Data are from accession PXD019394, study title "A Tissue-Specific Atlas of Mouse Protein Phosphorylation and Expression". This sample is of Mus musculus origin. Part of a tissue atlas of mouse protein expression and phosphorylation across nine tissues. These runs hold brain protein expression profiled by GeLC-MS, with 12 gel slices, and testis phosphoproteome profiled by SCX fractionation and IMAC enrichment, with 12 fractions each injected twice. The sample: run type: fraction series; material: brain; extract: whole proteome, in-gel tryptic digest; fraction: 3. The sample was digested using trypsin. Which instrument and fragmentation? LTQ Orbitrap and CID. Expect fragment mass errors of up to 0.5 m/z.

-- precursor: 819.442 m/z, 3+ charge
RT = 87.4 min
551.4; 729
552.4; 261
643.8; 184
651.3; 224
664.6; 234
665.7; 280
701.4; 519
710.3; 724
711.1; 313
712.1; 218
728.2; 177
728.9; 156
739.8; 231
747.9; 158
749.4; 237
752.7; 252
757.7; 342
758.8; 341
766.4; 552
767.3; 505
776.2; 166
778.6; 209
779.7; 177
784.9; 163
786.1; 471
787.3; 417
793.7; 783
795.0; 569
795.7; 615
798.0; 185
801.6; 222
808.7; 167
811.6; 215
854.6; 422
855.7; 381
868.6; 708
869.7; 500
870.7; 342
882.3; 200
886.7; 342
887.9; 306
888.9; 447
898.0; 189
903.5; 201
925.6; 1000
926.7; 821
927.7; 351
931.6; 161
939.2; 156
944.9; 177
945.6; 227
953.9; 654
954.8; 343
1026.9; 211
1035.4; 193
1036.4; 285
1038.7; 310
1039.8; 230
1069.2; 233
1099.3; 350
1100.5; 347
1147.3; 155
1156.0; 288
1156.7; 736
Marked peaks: 551.4 (y4); 664.6 (y5 +L); 811.6 (y6 +F); 868.6 (y7 +G); 925.6 (y8 +G); 1038.7 (y9 +L); 776.2 (y14++); 898.0 (y16++ +DK); 778.6 (b7); 710.3 (b13++); 766.4 (b14++ +L); 795.0 (b15++ +G); 953.9 (b18++ +GFL); 1035.4 (b19++ +Y); 1156.0 (b21++ +QL); 665.7 (b12-H2O++); 552.4 (y4 iso1); 869.7 (y7 iso1); 1039.8 (y9 iso1)
Candidate peptides:
  LFDDATDKLNLTALGGFLYQLK [very high]
Modified residues: none
Chemical formula: C114H178N26O34
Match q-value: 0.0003
Species: Mus musculus
Neutral mass: 2455.304 Da
Residues the ladder does not order: L1-T6, L9-A13, Q20-L21